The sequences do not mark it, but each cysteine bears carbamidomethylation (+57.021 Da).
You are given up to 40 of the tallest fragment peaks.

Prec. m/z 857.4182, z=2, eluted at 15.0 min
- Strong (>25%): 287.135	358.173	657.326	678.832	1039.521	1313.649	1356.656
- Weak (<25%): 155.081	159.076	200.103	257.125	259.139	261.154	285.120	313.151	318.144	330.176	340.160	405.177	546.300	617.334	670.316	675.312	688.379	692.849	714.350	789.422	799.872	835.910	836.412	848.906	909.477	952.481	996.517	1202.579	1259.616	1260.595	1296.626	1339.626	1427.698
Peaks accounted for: 261.154 y2+ +NK | 546.300 y4+ +NK(carb) | 617.334 y5+ +A | 688.379 y6+ +A | 789.422 y7+ +T | 952.481 y8+ +Y | 1039.521 y9+ +S | 1202.579 y10+ +Y | 1259.616 y11+ +G | 1356.656 y12+ +P | 678.832 y12++ | 1427.698 y13+ +A | 714.350 y13++ | 159.076 b2+ +TG | 287.135 b3+ +Q | 358.173 b4+ +A | 675.312 b7+ +PGY | 1339.626 y12-NH3+ | 670.316 y12-NH3++ | 340.160 b4-H2O+ | 259.139 a3+ | 330.176 a4+ | 848.906 parent-NH3++ | 155.081 int. PG | 200.103 int. QA | 257.125 int. GQA | 318.144 int. PGY | 405.177 int. PGYS
Rank 1: TGQAPGYSYTAANK(carb)NK (confidence 85%)
Chemical formula: C73H112N22O26
Precursor error: +5.9 ppm
Matched intensity: 78%
Protein: Cytochrome c (CYCS, P99999)
Organism: Homo sapiens
Measured neutral mass: 1712.822 Da

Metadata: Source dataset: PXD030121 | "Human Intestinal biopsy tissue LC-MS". The sample material stems from Homo sapiens. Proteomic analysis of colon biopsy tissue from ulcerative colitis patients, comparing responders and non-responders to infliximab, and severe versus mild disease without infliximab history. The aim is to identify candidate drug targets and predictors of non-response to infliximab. Sample conditions: material: colon biopsy tissue; clinical group: severe ulcerative colitis; treatment: none (no infliximab history). Protein cleavage by trypsin. Tandem mass spectra were obtained on Orbitrap Exploris 480 by means of HCD fragmentation.